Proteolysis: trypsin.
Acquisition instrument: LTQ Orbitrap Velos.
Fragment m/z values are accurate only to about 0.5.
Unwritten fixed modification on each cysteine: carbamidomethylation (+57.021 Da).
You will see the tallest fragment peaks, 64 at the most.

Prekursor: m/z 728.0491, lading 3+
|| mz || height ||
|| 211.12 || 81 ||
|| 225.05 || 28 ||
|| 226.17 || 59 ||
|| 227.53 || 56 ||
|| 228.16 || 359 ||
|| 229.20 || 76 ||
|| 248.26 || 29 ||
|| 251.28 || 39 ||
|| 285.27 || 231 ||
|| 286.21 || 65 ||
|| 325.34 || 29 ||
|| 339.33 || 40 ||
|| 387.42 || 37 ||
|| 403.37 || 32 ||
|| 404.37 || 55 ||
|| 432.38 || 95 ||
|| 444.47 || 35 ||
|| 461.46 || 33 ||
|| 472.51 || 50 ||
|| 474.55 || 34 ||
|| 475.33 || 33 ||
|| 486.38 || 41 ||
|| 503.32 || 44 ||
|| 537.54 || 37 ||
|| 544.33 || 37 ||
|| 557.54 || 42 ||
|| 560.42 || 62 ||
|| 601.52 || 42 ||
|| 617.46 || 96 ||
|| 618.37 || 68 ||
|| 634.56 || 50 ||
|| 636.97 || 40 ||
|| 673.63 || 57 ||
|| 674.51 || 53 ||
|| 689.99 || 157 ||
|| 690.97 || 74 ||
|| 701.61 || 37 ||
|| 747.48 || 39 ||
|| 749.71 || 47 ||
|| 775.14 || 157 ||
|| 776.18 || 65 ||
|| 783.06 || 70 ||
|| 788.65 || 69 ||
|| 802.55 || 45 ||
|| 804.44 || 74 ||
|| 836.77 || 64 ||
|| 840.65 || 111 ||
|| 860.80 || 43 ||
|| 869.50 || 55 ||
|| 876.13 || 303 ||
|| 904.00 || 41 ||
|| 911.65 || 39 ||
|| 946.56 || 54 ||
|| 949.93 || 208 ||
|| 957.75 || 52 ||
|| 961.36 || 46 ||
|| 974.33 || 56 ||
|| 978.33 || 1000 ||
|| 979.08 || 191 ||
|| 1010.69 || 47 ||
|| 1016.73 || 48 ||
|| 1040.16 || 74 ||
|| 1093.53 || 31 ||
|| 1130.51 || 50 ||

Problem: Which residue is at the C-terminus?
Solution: Lysine, K.

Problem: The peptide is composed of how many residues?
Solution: Residue count: 20.

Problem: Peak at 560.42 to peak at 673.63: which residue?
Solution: Measured gap 113.21 versus residue mass 113.08: a match to leucine or isoleucine (L/I).

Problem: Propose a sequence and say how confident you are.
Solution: NLGFAMGIEFREGSLVINSK
Match confidence: 99%
Next best: n/a

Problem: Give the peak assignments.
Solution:
b2-NH3: 211.12
b2: 228.16
b3: 285.27
b4: 432.38
y4: 461.46
b5: 503.32
y5: 560.42
y6: 673.63
y12(2+): 689.99
y14(2+): 775.14
b8: 804.44
y15(2+): 840.65
y16(2+): 876.13
y9: 946.56
y17(2+): 949.93
y18(2+): 978.33